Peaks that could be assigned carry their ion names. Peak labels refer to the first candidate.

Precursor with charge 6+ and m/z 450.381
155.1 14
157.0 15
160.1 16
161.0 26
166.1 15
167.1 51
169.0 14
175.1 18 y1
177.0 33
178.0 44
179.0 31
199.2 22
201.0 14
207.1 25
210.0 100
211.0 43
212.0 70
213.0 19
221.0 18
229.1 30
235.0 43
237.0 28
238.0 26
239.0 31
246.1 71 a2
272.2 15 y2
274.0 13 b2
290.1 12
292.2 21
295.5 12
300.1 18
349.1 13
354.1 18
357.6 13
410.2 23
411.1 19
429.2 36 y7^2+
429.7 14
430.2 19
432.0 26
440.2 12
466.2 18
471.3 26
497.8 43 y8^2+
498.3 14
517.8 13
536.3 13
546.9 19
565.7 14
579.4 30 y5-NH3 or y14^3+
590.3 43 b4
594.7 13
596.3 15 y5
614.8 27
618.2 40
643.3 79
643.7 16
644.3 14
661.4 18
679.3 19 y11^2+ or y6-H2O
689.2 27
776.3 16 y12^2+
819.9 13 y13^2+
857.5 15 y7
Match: C(cam)IC(cam)RPGFAPSH(cam)EPHHC(cam)TPARPR
ID confidence: about even, 45%
Competing matches: C(cam)IC(cam)RPGFAPSHEPH(cam)HC(cam)TPARPR [less likely, 30%]; C(cam)IC(cam)RPGFAPSHEPHH(cam)C(cam)TPARPR [less likely, 5%]; another sequence or form [less likely, 20%]
Positional isomers that this scan does not fully resolve.

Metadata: Enzymatic digestion was performed using trypsin. These are HCD spectra. Fragment tolerance: 0.5 m/z.